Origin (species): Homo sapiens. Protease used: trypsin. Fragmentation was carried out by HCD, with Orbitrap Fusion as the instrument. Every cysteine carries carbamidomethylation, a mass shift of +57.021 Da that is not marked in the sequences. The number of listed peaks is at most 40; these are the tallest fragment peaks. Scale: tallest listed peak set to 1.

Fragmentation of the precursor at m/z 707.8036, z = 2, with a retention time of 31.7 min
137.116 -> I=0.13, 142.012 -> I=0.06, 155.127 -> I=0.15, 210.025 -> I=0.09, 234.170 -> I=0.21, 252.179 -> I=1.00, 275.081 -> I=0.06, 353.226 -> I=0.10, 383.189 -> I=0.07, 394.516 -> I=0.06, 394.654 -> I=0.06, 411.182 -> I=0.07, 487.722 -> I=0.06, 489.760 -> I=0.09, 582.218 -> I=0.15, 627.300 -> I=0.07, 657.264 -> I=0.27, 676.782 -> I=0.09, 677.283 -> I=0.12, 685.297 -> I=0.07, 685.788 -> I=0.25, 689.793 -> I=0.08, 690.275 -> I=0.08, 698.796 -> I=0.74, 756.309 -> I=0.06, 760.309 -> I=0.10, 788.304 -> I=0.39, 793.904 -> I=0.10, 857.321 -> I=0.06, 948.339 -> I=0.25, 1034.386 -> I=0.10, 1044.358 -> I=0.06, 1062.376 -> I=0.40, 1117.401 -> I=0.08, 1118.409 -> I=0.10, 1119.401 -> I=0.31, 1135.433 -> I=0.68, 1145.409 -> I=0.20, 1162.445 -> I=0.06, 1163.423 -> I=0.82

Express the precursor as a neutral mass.
Neutral mass = 2 × (m/z − 1.00728) = 1413.593 Da.

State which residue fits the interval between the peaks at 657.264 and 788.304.
The observed gap, 131.040, agrees with the residue mass of methionine (M), 131.040.

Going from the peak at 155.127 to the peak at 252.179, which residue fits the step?
The peaks are 97.052 apart, matching proline (P) with residue mass 97.053.

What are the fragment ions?
155.127 y1 +K(+8) | 252.179 y2 +P | 353.226 y3 +T | 627.300 y5 +CN | 383.189 b3 +R(+10)SE | 657.264 b5 +CN | 788.304 b6 +M | 394.654 b6^2+ | 948.339 b7 +C | 1062.376 b8 +N | 1163.423 b9 +T | 582.218 b9^2+ | 137.116 y1-H2O | 234.170 y2-H2O | 1044.358 b8-H2O | 1145.409 b9-H2O | 760.309 a6 | 1034.386 a8 | 1135.433 a9 | 698.796 p-H2O^2+ | 275.081 internal-CN

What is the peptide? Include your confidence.
R(+10)SECNMCNTPK(+8)
Estimated confidence: 99%
Close rivals: none

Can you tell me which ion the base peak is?
At m/z 252.179 the ion is y2, which denotes the last 2 residues (PK), charge 1+.

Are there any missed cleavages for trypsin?
None present.

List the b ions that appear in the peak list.
b3, b5, b6, b7, b8 and b9.